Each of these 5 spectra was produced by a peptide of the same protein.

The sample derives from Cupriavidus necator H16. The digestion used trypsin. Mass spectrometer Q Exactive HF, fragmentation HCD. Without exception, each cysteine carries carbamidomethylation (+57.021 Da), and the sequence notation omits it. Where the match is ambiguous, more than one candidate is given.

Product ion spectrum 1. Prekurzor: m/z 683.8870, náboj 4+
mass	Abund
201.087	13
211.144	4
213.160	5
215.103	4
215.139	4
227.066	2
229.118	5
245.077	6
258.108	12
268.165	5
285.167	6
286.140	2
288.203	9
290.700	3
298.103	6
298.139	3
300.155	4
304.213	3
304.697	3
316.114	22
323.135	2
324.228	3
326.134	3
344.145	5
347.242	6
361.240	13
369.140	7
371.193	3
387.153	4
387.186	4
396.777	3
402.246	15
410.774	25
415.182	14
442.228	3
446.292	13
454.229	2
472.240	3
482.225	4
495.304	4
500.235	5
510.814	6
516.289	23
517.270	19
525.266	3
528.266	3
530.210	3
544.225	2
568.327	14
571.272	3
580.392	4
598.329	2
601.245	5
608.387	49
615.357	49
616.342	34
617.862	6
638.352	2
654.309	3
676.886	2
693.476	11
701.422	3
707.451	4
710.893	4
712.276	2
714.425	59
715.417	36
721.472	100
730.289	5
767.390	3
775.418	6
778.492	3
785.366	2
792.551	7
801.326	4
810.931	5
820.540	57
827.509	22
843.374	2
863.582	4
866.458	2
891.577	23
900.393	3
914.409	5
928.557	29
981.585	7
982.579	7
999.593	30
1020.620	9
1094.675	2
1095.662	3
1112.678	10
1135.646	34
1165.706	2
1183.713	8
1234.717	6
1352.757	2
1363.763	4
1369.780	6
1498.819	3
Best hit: AGRPLLIVAEDVEGEALATLVVNNIR [99%]
Fragment assignments: 288.203 [y2], 402.246 [y3], 516.289 [y4], 615.357 [y5], 714.425 [y6], 827.509 [y7], 928.557 [y8], 999.593 [y9], 1112.678 [y10], 1183.713 [y11], 1369.780 [y13], 1498.819 [y14], 285.167 [b3], 495.304 [b5], 608.387 [b6], 304.697 [b6++], 721.472 [b7], 361.240 [b7++], 820.540 [b8], 410.774 [b8++], 891.577 [b9], 446.292 [b9++], 1020.620 [b10], 510.814 [b10++], 1135.646 [b11], 568.327 [b11++], 1234.717 [b12], 617.862 [b12++], 1363.763 [b13], 710.893 [b14++], 775.418 [b15++], 810.931 [b16++], 598.329 [y5-NH3], 981.585 [y9-H2O], 1094.675 [y10-H2O], 1095.662 [y10-NH3], 1165.706 [y11-H2O], 1352.757 [y13-NH3], 676.886 [y13-NH3++], 580.392 [a6], 693.476 [a7], 863.582 [a9], 201.087 [int. AE], 211.144 [int. PL], 213.160 [int. IV], 215.103 [int. DV], 215.139 [int. TL], 227.066 [int. ED-H2O], 229.118 [int. VE], 245.077 [int. ED], 258.108 [int. GEA], 286.140 [int. VEG], 298.103 [int. AED-H2O], 300.155 [int. VAE], 316.114 [int. AED], 324.228 [int. PLL], 326.134 [int. EDV-H2O], 344.145 [int. EDV], 371.193 [int. GEAL], 387.153 [int. EGEA], 415.182 [int. VAED]

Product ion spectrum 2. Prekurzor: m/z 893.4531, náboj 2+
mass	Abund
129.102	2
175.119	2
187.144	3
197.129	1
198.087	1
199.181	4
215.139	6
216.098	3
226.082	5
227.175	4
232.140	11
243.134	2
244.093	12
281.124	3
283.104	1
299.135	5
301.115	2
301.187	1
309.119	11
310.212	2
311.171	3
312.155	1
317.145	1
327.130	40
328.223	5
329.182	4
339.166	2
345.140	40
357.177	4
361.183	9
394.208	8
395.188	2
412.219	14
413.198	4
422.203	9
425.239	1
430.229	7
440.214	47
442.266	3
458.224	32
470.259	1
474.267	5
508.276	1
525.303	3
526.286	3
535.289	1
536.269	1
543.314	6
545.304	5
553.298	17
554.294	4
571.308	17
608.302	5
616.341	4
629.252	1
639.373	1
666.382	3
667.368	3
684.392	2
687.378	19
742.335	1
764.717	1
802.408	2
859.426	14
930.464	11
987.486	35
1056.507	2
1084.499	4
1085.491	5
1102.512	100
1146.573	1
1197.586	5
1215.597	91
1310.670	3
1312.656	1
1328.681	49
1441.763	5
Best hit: ENTIIIDGAGDAAAIEGR [99%]
Fragment assignments: 175.119 [y1], 232.140 [y2], 361.183 [y3], 474.267 [y4], 545.304 [y5], 616.341 [y6], 687.378 [y7], 802.408 [y8], 859.426 [y9], 930.464 [y10], 987.486 [y11], 1102.512 [y12], 1215.597 [y13], 608.302 [y13++], 1328.681 [y14], 1441.763 [y15], 244.093 [b2], 345.140 [b3], 458.224 [b4], 571.308 [b5], 684.392 [b6], 1084.499 [y12-H2O], 1085.491 [y12-NH3], 1197.586 [y13-H2O], 1310.670 [y14-H2O], 226.082 [b2-H2O], 327.130 [b3-H2O], 440.214 [b4-H2O], 553.298 [b5-H2O], 666.382 [b6-H2O], 667.368 [b6-NH3], 216.098 [a2], 317.145 [a3], 430.229 [a4], 543.314 [a5], 187.144 [int. TI-CO], 197.129 [int. TI-H2O], 199.181 [int. II-CO], 215.139 [int. TI], 227.175 [int. II], 243.134 [int. IE], 301.115 [int. DGAG], 310.212 [int. TII-H2O], 311.171 [int. NTI-H2O], 328.223 [int. TII], 329.182 [int. NTI], 357.177 [int. IDGA], 442.266 [int. NTII]

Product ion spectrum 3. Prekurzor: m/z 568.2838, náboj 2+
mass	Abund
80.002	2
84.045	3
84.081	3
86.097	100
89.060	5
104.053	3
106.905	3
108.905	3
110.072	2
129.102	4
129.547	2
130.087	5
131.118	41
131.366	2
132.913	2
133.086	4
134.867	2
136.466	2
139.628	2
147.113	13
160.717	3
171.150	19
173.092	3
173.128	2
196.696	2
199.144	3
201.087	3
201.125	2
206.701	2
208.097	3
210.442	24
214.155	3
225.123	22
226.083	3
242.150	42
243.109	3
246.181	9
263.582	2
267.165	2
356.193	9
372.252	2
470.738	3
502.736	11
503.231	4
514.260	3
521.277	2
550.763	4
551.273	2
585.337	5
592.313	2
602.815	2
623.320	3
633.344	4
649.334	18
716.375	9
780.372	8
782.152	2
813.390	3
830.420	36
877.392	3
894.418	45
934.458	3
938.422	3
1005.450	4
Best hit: LQNMGAQM[Oxidation]VK [99%]
Fragment assignments: 147.113 [y1], 246.181 [y2], 521.277 [y4], 592.313 [y5], 649.334 [y6], 780.372 [y7], 894.418 [y8], 242.150 [b2], 356.193 [b3], 129.102 [y1-H2O], 130.087 [y1-NH3], 585.337 [y6-CH4SO], 716.375 [y7-CH4SO], 830.420 [y8-CH4SO], 877.392 [y8-NH3], 1005.450 [y9-NH3], 503.231 [y9-NH3++], 225.123 [b2-NH3], 214.155 [a2], 243.109 [int. QN], 84.045 [Imm-Q-NH3], 84.081 [Imm-K-NH3], 86.097 [Imm-L/I], 104.053 [Imm-M]

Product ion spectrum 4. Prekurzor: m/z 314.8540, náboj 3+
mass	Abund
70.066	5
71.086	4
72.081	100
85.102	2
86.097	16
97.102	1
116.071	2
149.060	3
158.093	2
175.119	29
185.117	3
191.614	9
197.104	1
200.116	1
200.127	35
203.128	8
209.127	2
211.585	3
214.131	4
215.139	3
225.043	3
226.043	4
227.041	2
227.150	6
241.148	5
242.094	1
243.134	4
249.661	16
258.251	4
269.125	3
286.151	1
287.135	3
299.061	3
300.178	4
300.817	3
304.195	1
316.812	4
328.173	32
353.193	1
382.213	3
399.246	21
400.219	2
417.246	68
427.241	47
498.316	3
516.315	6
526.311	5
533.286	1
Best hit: GRNVVLER [99%]
Fragment assignments: 175.119 [y1], 417.246 [y3], 209.127 [y3++], 516.315 [y4], 214.131 [b2], 328.173 [b3], 427.241 [b4], 526.311 [b5], 158.093 [y1-NH3], 286.151 [y2-H2O], 287.135 [y2-NH3], 400.219 [y3-NH3], 197.104 [b2-NH3], 300.178 [a3], 399.246 [a4], 498.316 [a5], 215.139 [int. LE-CO], 243.134 [int. LE], 72.081 [Imm-V], 86.097 [Imm-L/I]

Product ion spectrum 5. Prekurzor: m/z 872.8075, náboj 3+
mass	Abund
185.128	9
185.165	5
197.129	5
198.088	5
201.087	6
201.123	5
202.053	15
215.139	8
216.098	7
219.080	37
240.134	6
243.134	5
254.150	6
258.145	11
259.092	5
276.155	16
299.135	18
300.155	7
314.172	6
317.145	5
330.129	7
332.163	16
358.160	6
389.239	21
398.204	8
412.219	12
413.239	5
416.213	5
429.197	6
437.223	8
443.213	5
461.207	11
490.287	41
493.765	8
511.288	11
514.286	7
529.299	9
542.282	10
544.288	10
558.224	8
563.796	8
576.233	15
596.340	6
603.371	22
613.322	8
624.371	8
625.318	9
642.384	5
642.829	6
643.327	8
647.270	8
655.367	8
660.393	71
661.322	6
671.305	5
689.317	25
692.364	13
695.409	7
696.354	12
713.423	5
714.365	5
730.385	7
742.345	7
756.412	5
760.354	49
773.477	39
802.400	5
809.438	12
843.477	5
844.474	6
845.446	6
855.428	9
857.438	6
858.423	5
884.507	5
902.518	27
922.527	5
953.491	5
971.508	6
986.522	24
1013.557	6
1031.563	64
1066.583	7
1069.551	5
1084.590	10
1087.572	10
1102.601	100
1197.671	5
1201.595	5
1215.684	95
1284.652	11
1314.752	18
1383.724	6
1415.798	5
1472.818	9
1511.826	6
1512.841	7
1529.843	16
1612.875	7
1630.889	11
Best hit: AM[Oxidation]LEDIAILTGGTVIAEEIGLTLEK [99%]
Fragment assignments: 276.155 [y2], 389.239 [y3], 490.287 [y4], 603.371 [y5], 660.393 [y6], 773.477 [y7], 902.518 [y8], 1031.563 [y9], 1102.601 [y10], 1215.684 [y11], 1314.752 [y12], 1415.798 [y13], 1472.818 [y14], 1529.843 [y15], 1630.889 [y16], 219.080 [b2], 332.163 [b3], 461.207 [b4], 576.233 [b5], 689.317 [b6], 760.354 [b7], 986.522 [b9], 1087.572 [b10], 258.145 [y2-H2O], 642.384 [y6-H2O], 884.507 [y8-H2O], 1013.557 [y9-H2O], 1084.590 [y10-H2O], 1197.671 [y11-H2O], 1511.826 [y15-H2O], 756.412 [y15-H2O++], 1612.875 [y16-H2O], 558.224 [b5-H2O], 625.318 [b6-CH4SO], 671.305 [b6-H2O], 696.354 [b7-CH4SO], 742.345 [b7-H2O], 809.438 [b8-CH4SO], 855.428 [b8-H2O], 922.527 [b9-CH4SO], 1069.551 [b10-H2O], 1284.652 [b13-H2O], 1383.724 [b14-H2O], 661.322 [a6], 185.128 [int. IA], 197.129 [int. LT-H2O], 198.088 [int. TGG-H2O], 201.087 [int. AE], 201.123 [int. TV], 215.139 [int. LT], 216.098 [int. TGG], 243.134 [int. LE], 259.092 [int. EE], 300.155 [int. DIA], 314.172 [int. IAE], 317.145 [int. TGGT], 330.129 [int. AEE], 358.160 [int. LED], 413.239 [int. DIAI], 429.197 [int. EDIA], 443.213 [int. IAEE], 1512.841 [y15-H2O iso1]

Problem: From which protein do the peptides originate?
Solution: Chaperonin GroEL (groEL, Q0KDR7).

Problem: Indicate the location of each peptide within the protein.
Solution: GRNVVLER (35-42), LQNMGAQMVK (66-75), AGRPLLIVAEDVEGEALATLVVNNIR (243-268), AMLEDIAILTGGTVIAEEIGLTLEK (287-311), ENTIIIDGAGDAAAIEGR (328-345).

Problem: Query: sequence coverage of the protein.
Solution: Out of 547 residues, 87; that is 16%.